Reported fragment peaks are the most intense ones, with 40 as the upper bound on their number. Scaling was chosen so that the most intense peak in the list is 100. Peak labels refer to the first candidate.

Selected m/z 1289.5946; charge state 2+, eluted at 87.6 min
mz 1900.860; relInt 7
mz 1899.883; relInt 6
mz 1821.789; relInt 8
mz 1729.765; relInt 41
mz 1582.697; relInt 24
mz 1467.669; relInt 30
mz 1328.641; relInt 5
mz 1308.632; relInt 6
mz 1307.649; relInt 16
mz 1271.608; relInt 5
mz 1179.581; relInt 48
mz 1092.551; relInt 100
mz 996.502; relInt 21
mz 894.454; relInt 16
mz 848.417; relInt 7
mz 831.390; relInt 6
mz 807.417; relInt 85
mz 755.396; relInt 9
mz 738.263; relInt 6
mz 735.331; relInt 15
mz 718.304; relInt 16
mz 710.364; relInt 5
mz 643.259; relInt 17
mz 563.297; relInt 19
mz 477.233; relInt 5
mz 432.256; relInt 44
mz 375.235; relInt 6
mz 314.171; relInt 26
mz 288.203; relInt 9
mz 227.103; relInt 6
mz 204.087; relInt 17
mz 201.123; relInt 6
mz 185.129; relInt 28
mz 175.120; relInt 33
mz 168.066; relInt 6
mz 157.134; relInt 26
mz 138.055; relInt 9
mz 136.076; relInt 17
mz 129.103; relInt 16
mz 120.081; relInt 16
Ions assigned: imm F at 120.081, imm Y at 136.076, a2 at 157.134, y1 at 175.120, b2 at 185.129, int. SL at 201.123, y2 at 288.203, b3 at 314.171, y3 at 375.235, y4 at 432.256, b4 at 477.233, y5 at 563.297, y6 at 710.364, b7-NH3 at 718.304, b7 at 735.331, y7 at 807.417, b8-NH3 at 831.390, b8 at 848.417, y8 at 894.454, y10 at 1092.551, y11 at 1179.581, y12 at 1307.649, y13 at 1467.669, b14 at 1582.697, y15 at 1729.765, y17 at 1899.883
Putative peptide: ALEYSNGIFDC[+57.0215]QSPTSPFMGSLR selected as M+1
P(correct): 90%
Formula: C112H169N29O37S2
Share of listed intensity explained: 82%
Backbone bonds with an ion: 19 of 22
Source protein: Liprin-beta-1 (PPFIBP1, Q86W92)
Species: Homo sapiens
Precursor neutral mass: 2577.175 Da (M+1 peak)

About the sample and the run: Source species: Homo sapiens. Sample conditions: material: kidney tissue; method: LC-MS/MS, Q Exactive HF. Enzyme used for proteolysis: trypsin. MS/MS fragmentation: HCD.